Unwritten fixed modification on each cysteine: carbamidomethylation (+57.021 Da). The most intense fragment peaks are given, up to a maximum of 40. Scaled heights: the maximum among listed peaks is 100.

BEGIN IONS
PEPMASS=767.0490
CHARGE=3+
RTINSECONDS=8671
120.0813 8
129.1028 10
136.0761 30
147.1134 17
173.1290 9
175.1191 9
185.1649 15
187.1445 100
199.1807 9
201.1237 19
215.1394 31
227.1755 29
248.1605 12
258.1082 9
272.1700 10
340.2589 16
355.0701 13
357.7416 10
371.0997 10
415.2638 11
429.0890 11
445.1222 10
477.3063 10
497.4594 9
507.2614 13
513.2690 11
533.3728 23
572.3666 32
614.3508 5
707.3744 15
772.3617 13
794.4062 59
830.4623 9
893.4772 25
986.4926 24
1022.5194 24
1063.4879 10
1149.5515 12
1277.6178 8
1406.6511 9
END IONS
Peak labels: 147.1134: y(1) +K; 248.1605: y(2) +T; 507.2614: y(4) +CV; 707.3744: y(6) +SL; 794.4062: y(7) +S; 893.4772: y(8) +V; 1022.5194: y(9) +E; 772.3617: y(13)++; 215.1394: b(2) +TL; 986.4926: b(9); 1149.5515: b(10) +Y; 1277.6178: b(11) +Q; 1406.6511: b(12) +E; 129.1028: y(1)-H2O; 187.1445: a(2); 173.1290: int. SL-CO; 201.1237: int. SL; 258.1082: int. QE; 136.0761: imm. Y
Peptide call: TLGTNRLDDYQEVSSLCVTK - 99%
Modified residues: only the fixed ones | Molecular formula: C96H159N27O36S | Calculated monoisotopic mass: 2298.1162 Da | Mass error: +3.9 ppm | Bond coverage: 11 of 19 | Taxon: Homo sapiens

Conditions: Taxonomy: Homo sapiens. The sample: strain: HEK293T; material: cells; method: Q Exactive, data-dependent MS/MS. Enzyme used for proteolysis: trypsin. Precursor fragmentation: HCD.